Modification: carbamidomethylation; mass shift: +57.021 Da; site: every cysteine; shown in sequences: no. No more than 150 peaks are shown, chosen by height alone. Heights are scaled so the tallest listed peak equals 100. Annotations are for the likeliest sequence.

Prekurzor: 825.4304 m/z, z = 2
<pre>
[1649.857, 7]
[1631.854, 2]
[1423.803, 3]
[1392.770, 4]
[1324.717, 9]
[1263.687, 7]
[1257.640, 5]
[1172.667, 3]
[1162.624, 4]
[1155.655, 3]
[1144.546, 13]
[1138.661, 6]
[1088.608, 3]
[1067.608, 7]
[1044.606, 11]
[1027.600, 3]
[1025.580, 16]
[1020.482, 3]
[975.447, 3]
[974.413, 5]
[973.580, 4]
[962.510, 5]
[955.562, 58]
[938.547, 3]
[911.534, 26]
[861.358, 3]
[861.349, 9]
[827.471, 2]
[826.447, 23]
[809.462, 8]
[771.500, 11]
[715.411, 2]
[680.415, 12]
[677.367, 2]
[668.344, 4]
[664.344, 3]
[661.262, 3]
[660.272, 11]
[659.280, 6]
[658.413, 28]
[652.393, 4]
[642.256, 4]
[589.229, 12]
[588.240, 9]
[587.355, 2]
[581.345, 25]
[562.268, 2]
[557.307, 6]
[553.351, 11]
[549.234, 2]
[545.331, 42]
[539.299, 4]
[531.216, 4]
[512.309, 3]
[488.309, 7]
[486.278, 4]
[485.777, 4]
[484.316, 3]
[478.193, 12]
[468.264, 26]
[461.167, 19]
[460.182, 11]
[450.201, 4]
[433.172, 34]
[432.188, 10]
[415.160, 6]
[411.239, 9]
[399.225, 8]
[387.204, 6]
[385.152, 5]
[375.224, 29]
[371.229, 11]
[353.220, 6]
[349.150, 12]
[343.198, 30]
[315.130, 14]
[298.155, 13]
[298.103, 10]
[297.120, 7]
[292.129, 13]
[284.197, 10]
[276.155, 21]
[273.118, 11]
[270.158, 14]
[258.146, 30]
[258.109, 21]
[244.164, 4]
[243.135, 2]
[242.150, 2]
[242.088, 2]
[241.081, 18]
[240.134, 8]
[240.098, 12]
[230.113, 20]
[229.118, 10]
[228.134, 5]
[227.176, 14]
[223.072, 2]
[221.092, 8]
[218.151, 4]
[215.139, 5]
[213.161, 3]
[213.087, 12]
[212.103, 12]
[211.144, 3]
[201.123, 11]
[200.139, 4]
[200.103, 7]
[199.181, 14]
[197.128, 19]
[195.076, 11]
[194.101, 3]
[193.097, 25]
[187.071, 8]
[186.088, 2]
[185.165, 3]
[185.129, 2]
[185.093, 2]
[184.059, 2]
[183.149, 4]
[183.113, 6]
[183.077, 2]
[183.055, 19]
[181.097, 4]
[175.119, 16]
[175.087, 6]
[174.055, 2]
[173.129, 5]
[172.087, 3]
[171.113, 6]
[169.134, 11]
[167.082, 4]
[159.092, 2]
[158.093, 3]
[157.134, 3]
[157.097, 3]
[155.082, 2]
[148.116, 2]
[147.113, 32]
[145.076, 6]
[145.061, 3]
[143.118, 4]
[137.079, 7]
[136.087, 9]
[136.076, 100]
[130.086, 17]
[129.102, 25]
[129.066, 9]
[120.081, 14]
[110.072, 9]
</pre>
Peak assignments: 129.102 [y1-H2O+], 130.086 [y1-NH3+], 136.076 [Imm-Y], 137.079 [Imm-Y 13C], 143.118 [IG-CO internal], 147.113 [y1+], 148.116 [y1+ 13C], 159.092 [Imm-W], 171.113 [IG internal], 185.165 [IV-CO internal], 187.071 [EG internal], 193.097 [GY-CO internal], 194.101 [GY-CO internal 13C], 199.181 [II-CO internal], 200.103 [QA internal], 201.123 [VE-CO internal], 213.161 [IV internal], 221.092 [GY internal], 227.176 [II internal], 229.118 [VE internal], 230.113 [a2+], 240.098 [b2-H2O+], 241.081 [b2-NH3+], 258.109 [b2+], 258.146 [y2-H2O+], 276.155 [y2+], 284.197 [IIG internal], 292.129 [YQ internal], 297.120 [b3-H2O+], 298.103 [b3-NH3+], 315.130 [b3+], 349.150 [GYQ internal], 375.224 [y3+], 387.204 [AW(+15.99)I internal], 399.225 [GIVE internal], 450.201 [a4+], 460.182 [b4-H2O+], 461.167 [b4-NH3+], 478.193 [b4+], 488.309 [y4+], 545.331 [y5+], 588.240 [b5-H2O+], 589.229 [b5-NH3+], 658.413 [y6+], 659.280 [b6-H2O+], 660.272 [b6-NH3+], 771.500 [y7+], 861.349 [b7-H2O+], 955.562 [y8-H2O+], 973.580 [y8+], 1044.606 [y9+], 1144.546 [b10-H2O+], 1155.655 [y10-NH3+], 1172.667 [y10+], 1257.640 [b11-H2O+], 1649.857 [parent+]
Candidates:
* QEGYQAW(+15.99)IIGIVEK [very likely]
Modifications: oxidation on W7 | Molecular formula: C76H116N18O23 | Calculated mass: 1648.8461 Da | Precursor error: +0.1 ppm | Share of listed intensity explained: 55% | Precursor neutral mass: 1648.846 Da

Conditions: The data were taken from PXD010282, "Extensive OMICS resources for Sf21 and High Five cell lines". Species listed for the study: Spodoptera frugiperda and Trichoplusia ni. The sample: strain: Sf21; material: cells; extract: tryptic peptides, high pH reversed-phase prefractionated; method: MaxQuant Andromeda peak list, HCD FTMS. Proteolysis: trypsin. Fragment m/z values are singly charged equivalents where a charge could be assigned, and as recorded otherwise.